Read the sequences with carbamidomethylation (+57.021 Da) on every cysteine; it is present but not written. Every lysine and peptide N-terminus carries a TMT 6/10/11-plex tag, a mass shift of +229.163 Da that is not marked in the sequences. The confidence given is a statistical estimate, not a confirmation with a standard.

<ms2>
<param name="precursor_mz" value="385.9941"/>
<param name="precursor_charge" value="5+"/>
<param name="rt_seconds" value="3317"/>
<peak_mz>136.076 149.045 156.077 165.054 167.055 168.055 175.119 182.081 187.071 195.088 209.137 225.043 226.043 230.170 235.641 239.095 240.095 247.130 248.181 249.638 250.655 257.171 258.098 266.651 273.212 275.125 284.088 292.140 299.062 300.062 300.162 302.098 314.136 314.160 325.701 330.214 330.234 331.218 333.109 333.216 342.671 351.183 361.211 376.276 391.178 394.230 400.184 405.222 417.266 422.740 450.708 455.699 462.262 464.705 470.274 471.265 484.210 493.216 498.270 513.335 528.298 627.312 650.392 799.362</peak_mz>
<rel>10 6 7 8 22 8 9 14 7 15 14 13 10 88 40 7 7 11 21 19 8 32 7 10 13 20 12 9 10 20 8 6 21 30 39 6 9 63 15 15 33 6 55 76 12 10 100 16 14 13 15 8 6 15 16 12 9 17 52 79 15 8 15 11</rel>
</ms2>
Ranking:
  MHEGDEGPGHHHK	near certain, 99%
Mods: only the fixed ones
Chemical formula: C76[13C]8H126N24[15N]2O24S
Explained intensity: 65%
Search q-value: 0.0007
Protein match: Protein S100-A9 (S100A9, P06702)
Measured neutral mass: 1924.934 Da
Peak identities:
  187.071 internal EG
  195.088 internal GH
  230.170 cleaved tag
  247.130 internal HH-CO
  249.638 b2 2+
  257.171 y2 2+
  275.125 internal HH
  284.088 internal EGD-H2O
  292.140 internal PGH
  302.098 internal EGD
  314.160 b3 2+
  325.701 y3 2+
  333.216 a1
  342.671 b4 2+
  361.211 b1
  376.276 y1
  391.178 b5-H2O 2+
  394.230 y4 2+
  400.184 b5 2+
  422.740 y5 2+
  455.699 b6-H2O 2+
  464.705 b6 2+
  470.274 a2
  471.265 y6 2+
  484.210 b7-H2O 2+
  493.216 b7 2+
  498.270 b2
  513.335 y2
  627.312 b3
  650.392 y3
  799.362 b5

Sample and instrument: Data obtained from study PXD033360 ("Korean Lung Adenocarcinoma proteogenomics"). Sample organism: Homo sapiens. Recorded for this sample: material: lung tissue; clinical group: never-smoker lung adenocarcinoma without EGFR or ALK alteration; extract: tryptic peptides, high-pH reversed-phase fraction, global proteome; fraction: 19. Proteins were digested with trypsin. Spectra were recorded on Q Exactive using HCD fragmentation.